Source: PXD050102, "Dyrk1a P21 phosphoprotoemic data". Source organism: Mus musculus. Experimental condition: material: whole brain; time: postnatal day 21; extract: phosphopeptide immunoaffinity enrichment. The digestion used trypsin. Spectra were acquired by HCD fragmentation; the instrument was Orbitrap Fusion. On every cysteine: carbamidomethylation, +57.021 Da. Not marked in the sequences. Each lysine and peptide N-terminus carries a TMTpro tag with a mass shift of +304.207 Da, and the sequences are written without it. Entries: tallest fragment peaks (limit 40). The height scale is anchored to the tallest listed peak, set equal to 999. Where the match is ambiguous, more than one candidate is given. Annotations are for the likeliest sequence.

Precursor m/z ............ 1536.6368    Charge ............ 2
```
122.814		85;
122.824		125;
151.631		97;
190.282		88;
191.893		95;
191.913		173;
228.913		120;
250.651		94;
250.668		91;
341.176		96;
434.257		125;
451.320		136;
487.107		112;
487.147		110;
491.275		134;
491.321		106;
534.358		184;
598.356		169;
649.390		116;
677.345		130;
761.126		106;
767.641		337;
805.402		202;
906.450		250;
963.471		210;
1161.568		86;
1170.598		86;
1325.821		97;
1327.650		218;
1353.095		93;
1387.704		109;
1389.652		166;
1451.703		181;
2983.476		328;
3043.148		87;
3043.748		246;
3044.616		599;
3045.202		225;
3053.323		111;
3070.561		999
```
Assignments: 451.320 [y1]; 598.356 [y2]; 1170.598 [y7]; 434.257 [b1]; 677.345 [b3]; 805.402 [b4]; 906.450 [b5]; 963.471 [b6]; 1161.568 [b8]; 534.358 [y2-CH4SO]; 1451.703 [y10-H3PO4]
Peptide: EENQTGPTT[Phospho]T[Phospho]PS[Phospho]DTQDLDM[Oxidation]K (probable); alternatively EENQTGPT[Phospho]TT[Phospho]PS[Phospho]DTQDLDM[Oxidation]K (outside chance)
Localization is not certain.
Modified residues: phosphorylation on T9, phosphorylation on T10, phosphorylation on S12 and oxidation on M19
Theoretical neutral mass: 3071.2618 Da
Explained intensity: 25%
Protein's organism: Mus musculus
Neutral mass: 3071.259 Da